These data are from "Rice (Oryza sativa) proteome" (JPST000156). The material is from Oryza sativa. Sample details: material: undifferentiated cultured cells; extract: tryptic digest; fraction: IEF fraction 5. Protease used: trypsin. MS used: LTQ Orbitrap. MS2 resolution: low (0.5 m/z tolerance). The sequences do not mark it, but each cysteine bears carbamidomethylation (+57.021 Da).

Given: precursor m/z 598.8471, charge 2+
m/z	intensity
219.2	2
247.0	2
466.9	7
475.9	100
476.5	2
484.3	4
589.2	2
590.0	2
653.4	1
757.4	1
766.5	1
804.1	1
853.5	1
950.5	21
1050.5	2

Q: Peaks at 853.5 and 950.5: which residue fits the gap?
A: Spacing 97.0 -> proline (P), residue mass 97.1.

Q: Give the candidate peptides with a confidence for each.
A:
- FVPSLQQLHK | 0.99

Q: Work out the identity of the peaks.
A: 653.4 y5 | 853.5 y7 | 950.5 y8 | 475.9 y8²⁺ | 247.0 b2 | 1050.5 b9 | 466.9 y8-H2O²⁺ | 219.2 a2